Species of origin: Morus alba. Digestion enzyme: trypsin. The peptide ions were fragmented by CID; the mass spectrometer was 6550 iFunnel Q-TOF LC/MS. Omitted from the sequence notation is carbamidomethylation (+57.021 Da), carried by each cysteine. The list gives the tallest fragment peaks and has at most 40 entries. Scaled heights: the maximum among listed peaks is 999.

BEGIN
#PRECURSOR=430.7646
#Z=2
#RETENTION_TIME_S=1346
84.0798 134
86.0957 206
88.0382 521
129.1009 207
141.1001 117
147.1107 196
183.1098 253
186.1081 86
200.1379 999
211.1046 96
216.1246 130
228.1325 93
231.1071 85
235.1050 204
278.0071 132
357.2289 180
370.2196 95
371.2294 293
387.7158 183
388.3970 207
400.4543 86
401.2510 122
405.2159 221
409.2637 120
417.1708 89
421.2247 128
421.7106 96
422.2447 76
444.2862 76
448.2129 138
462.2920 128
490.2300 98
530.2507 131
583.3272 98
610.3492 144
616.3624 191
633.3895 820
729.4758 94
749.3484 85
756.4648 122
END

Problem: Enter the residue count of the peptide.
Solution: Length: 7 residues.

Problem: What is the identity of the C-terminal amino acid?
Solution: The residue is lysine (K).

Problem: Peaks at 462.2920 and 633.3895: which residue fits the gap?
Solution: The match is lysine (K) with carbamylation: gap 171.0975, residue mass 171.1008.

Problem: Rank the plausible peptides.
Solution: NIK(carb)TITK, 90%

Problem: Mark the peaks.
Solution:
  147.1107 y(1)
  462.2920 y(4)
  633.3895 y(5)
  228.1325 b(2)
  129.1009 y(1)-H2O
  444.2862 y(4)-H2O
  616.3624 y(5)-NH3
  211.1046 b(2)-NH3
  200.1379 a(2)
  422.2447 p-NH3 2+
  84.0798 immonium K-NH3
  86.0957 immonium L/I

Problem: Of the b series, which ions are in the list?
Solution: b2.

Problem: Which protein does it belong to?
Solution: mitochondrial processing peptidase (L484_021009, W9QID6, Morus notabilis), residues 260 to 266.